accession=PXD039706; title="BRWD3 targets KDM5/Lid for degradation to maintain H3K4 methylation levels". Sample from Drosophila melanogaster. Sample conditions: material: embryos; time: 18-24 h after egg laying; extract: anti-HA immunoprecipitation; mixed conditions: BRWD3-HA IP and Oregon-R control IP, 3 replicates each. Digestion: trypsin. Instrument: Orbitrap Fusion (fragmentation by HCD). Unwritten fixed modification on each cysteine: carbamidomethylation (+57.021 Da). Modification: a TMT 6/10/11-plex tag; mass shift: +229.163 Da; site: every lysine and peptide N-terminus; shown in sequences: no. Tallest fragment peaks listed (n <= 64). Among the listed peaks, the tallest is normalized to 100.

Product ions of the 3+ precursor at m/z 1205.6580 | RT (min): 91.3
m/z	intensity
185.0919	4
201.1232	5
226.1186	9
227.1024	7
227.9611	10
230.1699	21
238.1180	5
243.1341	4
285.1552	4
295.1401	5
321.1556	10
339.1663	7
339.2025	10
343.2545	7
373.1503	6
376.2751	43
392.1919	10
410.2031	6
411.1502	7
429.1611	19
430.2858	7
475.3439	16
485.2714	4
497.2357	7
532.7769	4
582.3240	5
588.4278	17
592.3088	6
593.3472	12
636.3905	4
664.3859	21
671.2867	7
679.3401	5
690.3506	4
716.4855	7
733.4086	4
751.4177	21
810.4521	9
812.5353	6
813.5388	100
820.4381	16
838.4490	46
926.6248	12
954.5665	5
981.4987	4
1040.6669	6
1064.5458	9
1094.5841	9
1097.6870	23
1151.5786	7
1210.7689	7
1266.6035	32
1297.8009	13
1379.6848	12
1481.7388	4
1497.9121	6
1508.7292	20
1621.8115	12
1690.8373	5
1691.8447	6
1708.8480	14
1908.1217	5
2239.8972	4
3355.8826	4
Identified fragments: y1 +K = 376.2751, y2 +V = 475.3439, y3 +L = 588.4278, y4 +Q = 716.4855, y5 +P = 813.5388, y6 +L = 926.6248, y7 +N = 1040.6669, y8 +G = 1097.6870, y9 +L = 1210.7689, y10 +S = 1297.8009, y12 +SL = 1497.9121, b1 +L = 343.2545, b2 +S = 430.2858, b3 +Y = 593.3472, b4 +A = 664.3859, b5 +S = 751.4177, b6 +S = 838.4490, b8 +PE = 1064.5458, b9 +S = 1151.5786, b10 +D = 1266.6035, b11 +L = 1379.6848, b12 +E = 1508.7292, b13 +L = 1621.8115, b14 +S = 1708.8480, b5-H2O = 733.4086, b6-H2O = 820.4381, b14-H2O = 1690.8373, a4 = 636.3905, a6 = 810.4521, internal-SP = 185.0919, internal-LS = 201.1232, internal-PQ = 226.1186, internal-PE = 227.1024, internal-LE = 243.1341, internal-LGN = 285.1552, internal-SPGP = 339.1663, internal-LPQ = 339.2025, internal-PGPSA = 410.2031, internal-PESD = 429.1611, internal-PGPSAS = 497.2357, internal-PESDLE = 671.2867, tag ion = 230.1699, b14-H2O 13C = 1691.8447
Top candidate: LSYASSPESDLELSPGPSASLSLGNLPQLVK 0.99
Molecular formula: C155[13C]8H266N36[15N]2O53; Calculated monoisotopic mass: 3613.9497 Da; Share of listed intensity explained: 84%; Bond coverage: 24 of 30; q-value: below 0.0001